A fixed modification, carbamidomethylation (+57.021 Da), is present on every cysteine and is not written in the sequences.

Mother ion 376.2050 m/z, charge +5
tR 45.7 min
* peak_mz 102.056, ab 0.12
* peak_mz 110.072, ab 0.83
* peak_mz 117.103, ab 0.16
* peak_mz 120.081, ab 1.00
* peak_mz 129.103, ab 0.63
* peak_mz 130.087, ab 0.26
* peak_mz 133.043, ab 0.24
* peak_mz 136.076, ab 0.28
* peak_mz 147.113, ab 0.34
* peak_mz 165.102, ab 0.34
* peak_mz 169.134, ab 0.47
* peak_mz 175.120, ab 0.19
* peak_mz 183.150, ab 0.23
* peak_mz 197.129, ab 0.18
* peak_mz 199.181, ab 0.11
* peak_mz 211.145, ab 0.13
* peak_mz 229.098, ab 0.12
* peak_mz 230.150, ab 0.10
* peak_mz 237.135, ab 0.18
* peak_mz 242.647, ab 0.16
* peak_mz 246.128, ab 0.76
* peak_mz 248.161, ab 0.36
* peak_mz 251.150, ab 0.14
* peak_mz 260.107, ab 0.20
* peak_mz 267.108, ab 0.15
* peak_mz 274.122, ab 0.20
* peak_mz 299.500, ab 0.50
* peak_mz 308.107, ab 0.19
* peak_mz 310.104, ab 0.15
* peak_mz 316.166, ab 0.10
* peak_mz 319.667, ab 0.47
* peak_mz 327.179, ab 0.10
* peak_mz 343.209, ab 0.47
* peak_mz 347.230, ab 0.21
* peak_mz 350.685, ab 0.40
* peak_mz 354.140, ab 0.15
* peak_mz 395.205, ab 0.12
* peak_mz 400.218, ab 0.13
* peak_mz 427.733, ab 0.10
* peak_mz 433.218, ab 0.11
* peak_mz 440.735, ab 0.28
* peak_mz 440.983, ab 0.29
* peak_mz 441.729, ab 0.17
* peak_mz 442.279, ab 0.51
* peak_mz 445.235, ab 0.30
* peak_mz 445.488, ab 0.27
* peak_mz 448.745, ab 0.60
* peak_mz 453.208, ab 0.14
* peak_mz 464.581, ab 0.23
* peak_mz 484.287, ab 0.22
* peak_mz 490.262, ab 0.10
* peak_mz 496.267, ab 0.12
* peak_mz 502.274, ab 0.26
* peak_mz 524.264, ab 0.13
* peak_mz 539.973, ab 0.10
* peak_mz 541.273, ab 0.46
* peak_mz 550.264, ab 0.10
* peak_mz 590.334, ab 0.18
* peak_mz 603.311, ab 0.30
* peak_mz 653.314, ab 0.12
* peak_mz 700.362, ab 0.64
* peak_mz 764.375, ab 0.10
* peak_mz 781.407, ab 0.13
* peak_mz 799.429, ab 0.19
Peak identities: imm E (102.056), imm H (110.072), y1-H2O (129.103), y1-NH3 (130.087), imm C(cam) (133.043), y1 (147.113), y2-H2O (230.150), y4++ (242.647), y2 (248.161), b2 (260.107), y8+++ (299.500), y3 (347.230), y6++ (350.685), internal SEH (354.140), internal HEK (395.205), y7++ (400.218), b7++ (440.735), y8++ (448.745), internal VSEH (453.208), y12+++ (464.581), y4 (484.287), y9-H2O++ (490.262), y13+++ (502.274), internal CLLH (524.264), y14+++ (539.973), internal PVSEH (550.264), y6 (700.362), y7 (799.429)
Match: VCLLHEKTPVSEHVTK
Chance of being right: 0.99
Theoretical neutral mass: 1875.9877 Da
Precursor error: +0.5 ppm
Share of listed intensity explained: 45%
Bond coverage: 11 of 15
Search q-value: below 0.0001
Protein match: Albumin (Alb, P07724)
Protein's organism: Mus musculus
Observed mass: 1875.989 Da
Order not shown by the fragments: V1-C2, H5-K7, S11-E12

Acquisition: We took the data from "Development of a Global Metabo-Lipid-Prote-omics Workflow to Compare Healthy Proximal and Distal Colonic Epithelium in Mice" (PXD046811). Organism of origin: Mus musculus. Conditions of this sample: genotype: wild type; health: healthy. Digestion protease: trypsin. Acquired on Q Exactive HF-X with HCD.